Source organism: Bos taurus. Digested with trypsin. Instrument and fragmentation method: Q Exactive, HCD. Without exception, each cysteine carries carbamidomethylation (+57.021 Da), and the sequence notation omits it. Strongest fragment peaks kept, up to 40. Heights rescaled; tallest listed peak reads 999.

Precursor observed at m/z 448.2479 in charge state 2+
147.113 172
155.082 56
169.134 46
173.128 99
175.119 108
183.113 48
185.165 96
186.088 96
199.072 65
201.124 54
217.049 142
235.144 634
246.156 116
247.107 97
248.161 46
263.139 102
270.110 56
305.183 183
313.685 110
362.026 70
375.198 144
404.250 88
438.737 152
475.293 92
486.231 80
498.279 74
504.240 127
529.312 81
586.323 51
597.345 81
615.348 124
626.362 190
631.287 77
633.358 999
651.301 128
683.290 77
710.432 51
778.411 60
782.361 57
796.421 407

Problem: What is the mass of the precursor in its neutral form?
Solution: Take the m/z, subtract 1.00728, multiply what remains by 2, and you get 894.481 Da.

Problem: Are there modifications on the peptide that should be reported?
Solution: No.

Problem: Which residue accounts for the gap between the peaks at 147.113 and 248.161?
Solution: Gap: 101.048 | Match: threonine (T) | Residue mass: 101.048

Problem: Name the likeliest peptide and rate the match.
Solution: VYGTAVGTK
Confidence: confident

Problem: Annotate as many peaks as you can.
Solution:
147.113,y1
235.144,a2
248.161,y2
263.139,b2
305.183,y3
404.250,y4
475.293,y5
615.348,y7-H2O
633.358,y7
778.411,y8-H2O
796.421,y8

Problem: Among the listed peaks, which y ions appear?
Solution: y1, y2, y3, y4, y5, y7 and y8.

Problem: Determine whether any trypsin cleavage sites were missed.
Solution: None present.

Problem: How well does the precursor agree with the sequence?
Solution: By calculation the m/z is 448.2478, which means an error of +0.2 ppm.

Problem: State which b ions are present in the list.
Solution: b2.